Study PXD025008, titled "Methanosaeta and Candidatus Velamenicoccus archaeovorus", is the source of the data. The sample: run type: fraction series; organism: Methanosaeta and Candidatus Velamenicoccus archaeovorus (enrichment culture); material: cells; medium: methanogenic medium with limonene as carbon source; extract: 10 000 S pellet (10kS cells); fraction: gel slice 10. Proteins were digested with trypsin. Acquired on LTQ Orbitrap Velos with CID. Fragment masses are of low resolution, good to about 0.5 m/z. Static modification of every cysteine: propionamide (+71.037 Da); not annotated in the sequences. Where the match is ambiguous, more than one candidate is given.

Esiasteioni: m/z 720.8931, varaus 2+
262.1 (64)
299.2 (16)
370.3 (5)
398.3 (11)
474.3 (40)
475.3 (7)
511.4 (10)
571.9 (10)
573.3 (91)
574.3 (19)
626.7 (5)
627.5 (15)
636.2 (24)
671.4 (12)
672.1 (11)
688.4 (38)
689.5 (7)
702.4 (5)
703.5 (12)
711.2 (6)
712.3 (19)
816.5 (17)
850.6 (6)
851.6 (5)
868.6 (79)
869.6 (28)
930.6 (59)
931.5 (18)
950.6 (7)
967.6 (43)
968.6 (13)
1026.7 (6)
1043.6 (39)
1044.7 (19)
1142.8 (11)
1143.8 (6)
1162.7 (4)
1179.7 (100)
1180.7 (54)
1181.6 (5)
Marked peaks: 262.1: y(2) +SR, 474.3: y(4) +PD, 573.3: y(5) +V, 688.4: y(6) +D, 816.5: y(7) +K, 930.6: y(8) +N, 1043.6: y(9) +I, 1142.8: y(10) +V, 571.9: y(10)(2+), 636.2: y(11)(2+) +Q, 299.2: b(3) +VAQ, 398.3: b(4) +V, 511.4: b(5) +I, 868.6: b(8) +NKD, 967.6: b(9) +V, 1179.7: b(11) +PD, 1026.7: y(9)-NH3, 850.6: b(8)-H2O, 950.6: b(9)-NH3, 1162.7: b(11)-NH3, 370.3: a(4), 671.4: y(12)(2+) or y(6)-NH3, 475.3: y(4) 13C, 574.3: y(5) 13C, 689.5: y(6) 13C, 869.6: b(8) 13C, 931.5: y(8) 13C, 968.6: b(9) 13C, 1044.7: y(9) 13C, 1143.8: y(10) 13C, 1180.7: b(11) 13C
Call: VAQVINKDVPDSR
Assignment confidence: 0.99
Modified residues: none | Molecular formula: C61H105N19O21 | Explained intensity: 91% | Bonds covered: 9 of 12 | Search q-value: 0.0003 | Precursor neutral mass: 1439.772 Da | Residues whose order the peaks leave open: V1-A2, P10-D11, S12-R13